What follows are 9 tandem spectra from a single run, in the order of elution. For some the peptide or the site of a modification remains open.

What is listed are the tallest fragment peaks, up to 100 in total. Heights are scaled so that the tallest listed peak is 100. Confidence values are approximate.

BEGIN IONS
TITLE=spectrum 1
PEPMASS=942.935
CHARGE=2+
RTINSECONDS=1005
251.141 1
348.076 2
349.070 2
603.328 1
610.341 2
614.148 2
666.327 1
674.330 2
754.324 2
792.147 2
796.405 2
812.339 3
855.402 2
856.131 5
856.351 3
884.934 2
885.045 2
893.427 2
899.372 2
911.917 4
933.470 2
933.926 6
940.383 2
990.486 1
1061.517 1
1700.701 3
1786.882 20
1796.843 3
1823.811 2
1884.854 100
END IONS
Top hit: LTVGS[Phospho]GTQQHDAAGHGIR - low, 45% or LT[Phospho]VGSGTQQHDAAGHGIR - low, 40%
These differ only in where the modification sits.
Peak labels, assuming the first:
parent-H2O++ 933.926
y9+ 933.470
y6+ 610.341
y8+ 796.405
y13++ 674.330
y10+ 1061.517

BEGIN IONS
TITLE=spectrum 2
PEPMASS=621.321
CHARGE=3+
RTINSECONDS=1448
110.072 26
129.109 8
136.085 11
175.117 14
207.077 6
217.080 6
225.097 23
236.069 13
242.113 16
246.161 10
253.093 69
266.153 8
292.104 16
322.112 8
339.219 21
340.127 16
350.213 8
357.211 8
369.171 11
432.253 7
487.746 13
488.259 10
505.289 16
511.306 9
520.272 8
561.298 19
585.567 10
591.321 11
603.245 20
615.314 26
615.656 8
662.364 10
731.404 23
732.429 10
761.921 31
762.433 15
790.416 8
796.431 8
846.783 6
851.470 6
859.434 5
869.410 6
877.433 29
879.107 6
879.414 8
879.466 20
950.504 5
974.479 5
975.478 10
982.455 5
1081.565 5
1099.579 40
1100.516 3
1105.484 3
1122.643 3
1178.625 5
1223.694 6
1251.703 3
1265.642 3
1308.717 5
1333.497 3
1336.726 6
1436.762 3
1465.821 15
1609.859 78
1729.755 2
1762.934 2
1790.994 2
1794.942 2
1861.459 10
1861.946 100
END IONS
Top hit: DHSGPLRPGVDAVESAVR - fairly high, 90%
PTMs: none
Monoisotopic mass: 1860.9442 Da
Bond coverage: 8 of 17
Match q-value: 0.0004
Stretches of unproven order: D1-H2, P5-R7, P8-D11, A12-V13, S15-V17
Peak labels:
parent+ 1861.946
y16+ 1609.859
b2+ 253.093
y11+ 1099.579
y15++ 761.921
parent-H2O+++ 615.314
immonium H 110.072
y7+ 731.404
a2+ 225.097
y5+ 561.298
int. SGP 242.113
b3+ 340.127
y14+ 1465.821
y1+ 175.117
b3-H2O+ 322.112
parent-NH3+++ 615.656
y16-H2O++ 796.431
y4+ 432.253
int. ES 217.080
y11-H2O+ 1081.565

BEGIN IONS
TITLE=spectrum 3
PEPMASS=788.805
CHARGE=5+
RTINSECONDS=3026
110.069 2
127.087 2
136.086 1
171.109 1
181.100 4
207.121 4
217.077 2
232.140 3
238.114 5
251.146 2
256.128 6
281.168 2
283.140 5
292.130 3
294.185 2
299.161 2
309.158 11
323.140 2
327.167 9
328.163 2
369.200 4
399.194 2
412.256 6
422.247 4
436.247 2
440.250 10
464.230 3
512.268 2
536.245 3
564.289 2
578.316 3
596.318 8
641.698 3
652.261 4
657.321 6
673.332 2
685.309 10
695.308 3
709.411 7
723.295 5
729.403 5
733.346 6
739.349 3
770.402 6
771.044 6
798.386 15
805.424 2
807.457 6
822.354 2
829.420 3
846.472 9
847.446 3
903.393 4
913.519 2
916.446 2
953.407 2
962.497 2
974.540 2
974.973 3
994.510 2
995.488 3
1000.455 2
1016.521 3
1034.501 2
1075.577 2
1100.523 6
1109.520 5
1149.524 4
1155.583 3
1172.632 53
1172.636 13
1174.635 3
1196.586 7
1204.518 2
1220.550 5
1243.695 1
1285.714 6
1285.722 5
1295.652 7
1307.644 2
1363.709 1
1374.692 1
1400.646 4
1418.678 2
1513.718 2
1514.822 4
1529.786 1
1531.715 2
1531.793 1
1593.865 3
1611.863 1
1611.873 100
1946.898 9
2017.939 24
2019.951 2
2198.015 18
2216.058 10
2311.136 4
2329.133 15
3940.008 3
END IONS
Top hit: AYGAQGHLPVSDVPHGSGTDAPTIPGTALPTQHLNLHGR - high, 99%
PTMs: none
Monoisotopic mass: 3938.9776 Da
Bond coverage: 23 of 38
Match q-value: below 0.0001
Stretches of unproven order: A1-G3, A4-H7, P9-V10, S11-D12, P14-T19, T27-A28, N35-L36, G38-R39
Peak labels:
y15+ 1611.873
y10+ 1172.632
b21+ 2017.939
b23-H2O+ 2198.015
b24+ 2329.133
b8+ 798.386
int. PTQ-H2O 309.158
b23+ 2216.058
int. LPTQ 440.250
b7+ 685.309
b20+ 1946.898
y7+ 846.472
int. PTQ 327.167
y5+ 596.318
b13+ 1295.652
y6+ 709.411
b12+ 1196.586
y11+ 1285.714
int. PGT 256.128
y13++ 729.403
b24-H2O+ 2311.136
y14+ 1514.822
y3+ 369.200
parent+ 3940.008
y15-H2O+ 1593.865
b3+ 292.130
y10-NH3+ 1155.583
y2+ 232.140
y18+++ 641.698
b23+++ 739.349
b21-H2O++ 1000.455
y9+ 1075.577
y8+ 974.540
b10+ 994.510
immonium H 110.069
y17++ 913.519
b19++ 916.446
y27-H2O++ 1363.709
b14-H2O+ 1374.692

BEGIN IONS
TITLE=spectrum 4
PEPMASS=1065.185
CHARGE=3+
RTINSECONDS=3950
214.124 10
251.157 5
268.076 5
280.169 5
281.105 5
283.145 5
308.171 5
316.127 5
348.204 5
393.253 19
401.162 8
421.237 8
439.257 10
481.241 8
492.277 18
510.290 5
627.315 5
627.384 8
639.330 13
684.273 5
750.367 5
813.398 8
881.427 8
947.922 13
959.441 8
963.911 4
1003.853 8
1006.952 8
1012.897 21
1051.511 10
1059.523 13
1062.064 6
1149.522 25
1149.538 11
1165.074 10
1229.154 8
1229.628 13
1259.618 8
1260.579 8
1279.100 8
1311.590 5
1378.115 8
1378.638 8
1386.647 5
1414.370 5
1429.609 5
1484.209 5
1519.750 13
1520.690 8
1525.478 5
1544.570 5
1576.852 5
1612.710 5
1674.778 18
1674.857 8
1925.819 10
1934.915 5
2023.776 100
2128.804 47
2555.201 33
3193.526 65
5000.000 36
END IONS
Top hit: EPIVAEPEPEPAM[Oxidation]IPVTVEPEES[Phospho]PRAVGK - fairly high, 90%
PTMs: oxidation on M13 and phosphorylation on S23
Monoisotopic mass: 3192.5302 Da
Bond coverage: 9 of 28
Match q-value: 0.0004
Stretches of unproven order: E1-P2, I3-V4, P7-E8, P9-A12, M13-I14, P15-E19, P20-S23, P24-K29
Peak labels:
parent+ 3193.526
y23+ 2555.201
b5-H2O+ 492.277
y15+ 1674.778
b6+ 639.330
parent-NH3+++ 1059.523
b14+ 1519.750
y10+ 1149.538
y21++ 1165.074
b4+ 439.257
y17-NH3++ 959.441
b4-H2O+ 421.237
y6+ 627.384
b12+ 1259.618
y11-H2O+ 1260.579
b5+ 510.290
y27++ 1484.209
y15-H3PO4+ 1576.852
y17+ 1934.915

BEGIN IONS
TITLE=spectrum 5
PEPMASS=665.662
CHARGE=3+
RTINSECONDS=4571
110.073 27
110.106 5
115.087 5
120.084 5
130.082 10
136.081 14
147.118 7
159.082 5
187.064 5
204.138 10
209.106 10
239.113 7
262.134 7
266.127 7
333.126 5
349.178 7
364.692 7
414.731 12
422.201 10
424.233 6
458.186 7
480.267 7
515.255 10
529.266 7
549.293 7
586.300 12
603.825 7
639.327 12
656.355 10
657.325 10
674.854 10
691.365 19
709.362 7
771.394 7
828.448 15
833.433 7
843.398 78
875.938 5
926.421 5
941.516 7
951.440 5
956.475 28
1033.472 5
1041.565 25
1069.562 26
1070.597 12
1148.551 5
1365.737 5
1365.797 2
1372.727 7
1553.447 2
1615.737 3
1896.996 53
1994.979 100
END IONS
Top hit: GRTAEAAADLLHAAS[Phospho]LYGK - high, 99%
PTMs: phosphorylation on S15
Monoisotopic mass: 1993.9623 Da
Bond coverage: 11 of 18
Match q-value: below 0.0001
Stretches of unproven order: G1-E5, S15-Y17, G18-K19
Peak labels:
parent+ 1994.979
b9+ 843.398
b10+ 956.475
immonium H 110.073
b11+ 1069.562
y7-H3PO4+ 691.365
y8-H3PO4+ 828.448
b6+ 586.300
b13++ 639.327
int. HA 209.106
y13-H3PO4++ 656.355
y2+ 204.138
b9++ 422.201
b5+ 515.255
b7+ 657.325
b14++ 674.854
b8++ 364.692
y5-H3PO4+ 549.293
b12++ 603.825
b15-H3PO4++ 709.362
y9-H3PO4+ 941.516
b18-H3PO4++ 875.938
y8+ 926.421

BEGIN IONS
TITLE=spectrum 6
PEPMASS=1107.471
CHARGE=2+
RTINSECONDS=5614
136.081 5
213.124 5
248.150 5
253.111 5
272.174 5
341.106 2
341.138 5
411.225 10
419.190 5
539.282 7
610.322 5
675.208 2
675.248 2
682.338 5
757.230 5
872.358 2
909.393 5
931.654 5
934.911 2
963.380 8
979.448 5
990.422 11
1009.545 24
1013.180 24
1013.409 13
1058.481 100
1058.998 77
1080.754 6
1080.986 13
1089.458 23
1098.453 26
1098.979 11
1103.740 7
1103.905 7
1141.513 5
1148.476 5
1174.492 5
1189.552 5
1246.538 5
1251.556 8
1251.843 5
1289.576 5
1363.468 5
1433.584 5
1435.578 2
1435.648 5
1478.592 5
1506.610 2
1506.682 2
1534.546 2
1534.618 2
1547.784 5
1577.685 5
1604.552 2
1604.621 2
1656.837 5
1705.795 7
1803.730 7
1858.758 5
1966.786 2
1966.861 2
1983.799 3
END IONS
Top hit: ASEATGYTQDRAS[Phospho]DAAQYTK - fairly high, 90%
PTMs: phosphorylation on S13
Monoisotopic mass: 2212.9274 Da
Bond coverage: 7 of 19
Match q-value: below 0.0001
Stretches of unproven order: A1-T8, D10-A12, S13-A15, T19-K20
Peak labels:
parent-H3PO4++ 1058.481
parent-H2O++ 1098.453
y3+ 411.225
y8+ 963.380
b12+ 1251.556
y4+ 539.282
b17+ 1803.730
y5+ 610.322
b9+ 909.393
y18-H3PO4++ 979.448
y12+ 1433.584
b16-H3PO4+ 1577.685
b15+ 1604.621
b18+ 1966.786
b18-H3PO4++ 934.911

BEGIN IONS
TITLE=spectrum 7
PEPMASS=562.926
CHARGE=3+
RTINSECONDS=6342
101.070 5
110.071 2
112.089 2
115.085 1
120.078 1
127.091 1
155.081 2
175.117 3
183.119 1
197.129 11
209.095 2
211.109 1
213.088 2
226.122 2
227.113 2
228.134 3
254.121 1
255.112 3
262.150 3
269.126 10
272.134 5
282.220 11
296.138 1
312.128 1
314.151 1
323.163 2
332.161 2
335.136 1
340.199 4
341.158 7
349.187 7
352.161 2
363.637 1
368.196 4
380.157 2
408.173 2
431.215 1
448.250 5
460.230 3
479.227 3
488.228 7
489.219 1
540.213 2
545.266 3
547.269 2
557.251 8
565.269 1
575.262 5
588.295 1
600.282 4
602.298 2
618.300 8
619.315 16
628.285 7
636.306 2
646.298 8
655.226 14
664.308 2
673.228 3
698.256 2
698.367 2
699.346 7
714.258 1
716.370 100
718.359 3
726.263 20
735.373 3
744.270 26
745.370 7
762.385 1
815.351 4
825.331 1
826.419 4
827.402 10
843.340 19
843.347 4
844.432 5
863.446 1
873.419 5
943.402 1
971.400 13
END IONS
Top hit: RDS[Phospho]FSAVQPGNVSSR - high, 99%
PTMs: phosphorylation on S3
Monoisotopic mass: 1685.7523 Da
Bond coverage: 10 of 14
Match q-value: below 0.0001
Stretches of unproven order: R1-D2, S3-S5, G10-N11
Peak labels:
y7+ 716.370
b6+ 744.270
b6-H2O+ 726.263
b7+ 843.340
y6+ 619.315
b5-H2O+ 655.226
b8+ 971.400
y8-NH3+ 827.402
int. PGN 269.126
parent-NH3+++ 557.251
b6-H3PO4+ 646.298
b3-H3PO4+ 341.158
b7-H3PO4+ 745.370
y7-NH3+ 699.346
b4-H3PO4+ 488.228
y3+ 349.187
b2+ 272.134
immonium Q 101.070
y8+ 844.432
b5-H3PO4+ 575.262
b8-H3PO4+ 873.419
y4+ 448.250
y8-H2O+ 826.419
b5+ 673.228
y1+ 175.117
b2-NH3+ 255.112
int. VQ 228.134
y2+ 262.150
y5-NH3+ 545.266
y7-H2O+ 698.367
y6-NH3+ 602.298
int. PG 155.081
y3-NH3+ 332.161
b6-H2O++ 363.637
a8+ 943.402
immonium F 120.078
b7-H2O+ 825.331
b2-H2O+ 254.121

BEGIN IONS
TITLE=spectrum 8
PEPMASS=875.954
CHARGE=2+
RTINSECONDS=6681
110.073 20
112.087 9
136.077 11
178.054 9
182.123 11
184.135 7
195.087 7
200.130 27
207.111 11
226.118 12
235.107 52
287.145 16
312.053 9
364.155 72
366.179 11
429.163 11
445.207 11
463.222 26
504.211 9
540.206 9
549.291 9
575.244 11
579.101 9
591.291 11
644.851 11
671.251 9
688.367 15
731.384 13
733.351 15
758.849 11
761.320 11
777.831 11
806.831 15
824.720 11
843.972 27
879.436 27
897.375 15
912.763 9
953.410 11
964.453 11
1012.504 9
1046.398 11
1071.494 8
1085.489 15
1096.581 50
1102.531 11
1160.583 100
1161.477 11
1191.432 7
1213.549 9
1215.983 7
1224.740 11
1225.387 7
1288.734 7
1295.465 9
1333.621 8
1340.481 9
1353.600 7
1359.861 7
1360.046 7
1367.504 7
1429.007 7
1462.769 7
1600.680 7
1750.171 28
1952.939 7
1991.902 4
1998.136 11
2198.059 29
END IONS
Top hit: YAEVKPALTNM[Oxidation]VEAAK - fairly high, 90%
PTMs: oxidation on M11
Monoisotopic mass: 1749.8971 Da
Bond coverage: 6 of 15
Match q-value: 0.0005
Stretches of unproven order: Y1-A2, A7-L8, T9-K16
Peak labels:
y11+ 1160.583
b3+ 364.155
b2+ 235.107
y8+ 879.436
b4+ 463.222
b6+ 688.367
b4-H2O+ 445.207
immonium Y 136.077
a2+ 207.111
y12++ 644.851

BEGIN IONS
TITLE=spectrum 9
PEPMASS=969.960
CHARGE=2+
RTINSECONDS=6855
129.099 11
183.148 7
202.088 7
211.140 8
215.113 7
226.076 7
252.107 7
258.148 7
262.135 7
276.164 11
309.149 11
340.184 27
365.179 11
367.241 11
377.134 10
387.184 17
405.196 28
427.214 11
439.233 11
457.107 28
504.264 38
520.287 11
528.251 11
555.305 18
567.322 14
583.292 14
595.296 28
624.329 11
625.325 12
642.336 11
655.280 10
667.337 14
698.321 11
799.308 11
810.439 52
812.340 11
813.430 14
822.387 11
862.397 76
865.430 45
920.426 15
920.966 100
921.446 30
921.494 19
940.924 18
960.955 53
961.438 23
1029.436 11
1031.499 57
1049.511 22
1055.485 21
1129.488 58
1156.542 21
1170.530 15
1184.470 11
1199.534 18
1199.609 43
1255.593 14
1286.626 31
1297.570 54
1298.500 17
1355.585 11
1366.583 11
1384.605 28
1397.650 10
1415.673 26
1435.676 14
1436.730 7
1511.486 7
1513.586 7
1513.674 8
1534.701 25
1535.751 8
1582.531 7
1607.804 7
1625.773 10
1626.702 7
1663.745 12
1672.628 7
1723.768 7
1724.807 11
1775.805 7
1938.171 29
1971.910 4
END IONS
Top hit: SKPIESPAPS[Phospho]PTYVEEK - high, 99%
PTMs: phosphorylation on S10
Monoisotopic mass: 1937.9023 Da
Bond coverage: 11 of 16
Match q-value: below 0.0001
Stretches of unproven order: S1-K2, P7-A8, P9-S10, P11-T12, E16-K17
Peak labels:
parent-H3PO4++ 920.966
y15++ 862.397
y9+ 1129.488
y9-H3PO4+ 1031.499
y11+ 1297.570
parent-H2O++ 960.955
b8+ 810.439
y7+ 865.430
y11-H3PO4+ 1199.609
y4+ 504.264
y12-H3PO4+ 1286.626
y3+ 405.196
y12+ 1384.605
int. PIE 340.184
y13-H3PO4+ 1415.673
b14+ 1534.701
parent-NH3++ 961.438
b5+ 555.305
y3-H2O+ 387.184
y5+ 667.337
b13+ 1435.676
b6-NH3+ 625.325
b15+ 1663.745
b6-H2O+ 624.329
b6+ 642.336
y12-H2O+ 1366.583
y13+ 1513.674
y2-H2O+ 258.148
b14-H3PO4+ 1436.730
y14+ 1626.702
y15+ 1723.768
b16-NH3+ 1775.805

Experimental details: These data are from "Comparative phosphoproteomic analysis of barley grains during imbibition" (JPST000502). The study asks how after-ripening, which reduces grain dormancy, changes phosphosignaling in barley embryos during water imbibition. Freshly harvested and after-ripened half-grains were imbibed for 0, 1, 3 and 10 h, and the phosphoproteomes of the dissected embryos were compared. Recorded for this sample: organism: Hordeum vulgare; strain: Golden Promise; material: embryo; extract: phosphopeptide enrichment (HAMMOC, titania). The sample was digested using trypsin. Instrument for these spectra: TripleTOF 5600.